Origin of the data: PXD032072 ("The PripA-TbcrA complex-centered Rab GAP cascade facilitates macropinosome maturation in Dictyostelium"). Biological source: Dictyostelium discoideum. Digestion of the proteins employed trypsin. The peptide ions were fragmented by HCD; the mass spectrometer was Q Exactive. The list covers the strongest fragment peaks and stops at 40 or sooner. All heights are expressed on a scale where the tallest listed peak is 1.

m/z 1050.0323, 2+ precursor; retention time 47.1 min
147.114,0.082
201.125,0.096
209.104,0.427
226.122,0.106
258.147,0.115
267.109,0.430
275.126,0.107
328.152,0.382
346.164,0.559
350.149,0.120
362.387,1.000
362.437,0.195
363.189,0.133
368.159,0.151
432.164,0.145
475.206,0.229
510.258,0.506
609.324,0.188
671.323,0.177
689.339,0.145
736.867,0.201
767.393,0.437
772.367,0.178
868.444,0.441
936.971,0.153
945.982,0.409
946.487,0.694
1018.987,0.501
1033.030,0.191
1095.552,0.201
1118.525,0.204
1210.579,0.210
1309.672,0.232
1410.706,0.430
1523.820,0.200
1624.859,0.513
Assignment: AHHETITVDNITSAVFSEK
Estimated probability: 99%
Molecular formula: C91H143N25O32; Monoisotopic mass: 2098.0331 Da; Precursor error: +8.1 ppm; Matched intensity: 80%; Cleavages seen: 15 of 18; Protein match: Tubulin alpha chain (tubA, P32255); Residues: 288-306; Species: Dictyostelium discoideum; Observed mass: 2098.050 Da; Residues the ladder does not order: A1-H2, S13-A14, S17-E18
Explained peaks:
147.11 y1
363.19 y3
510.26 y4
609.32 y5
767.39 y7
868.44 y8
1095.55 y10
1210.58 y11
1309.67 y12
1410.71 y13
1523.82 y14
1624.86 y15
945.98 y17^2
209.10 b2
346.16 b3
475.21 b4
689.34 b6
1118.53 b10
258.15 y2-H2O
936.97 y17-H2O^2
328.15 b3-H2O
671.32 b6-H2O
772.37 b7-H2O
736.87 b14-H2O^2
201.13 int TV
267.11 int HE
275.13 int HH
350.15 int HET-H2O
368.16 int HET
946.49 y17^2 isotope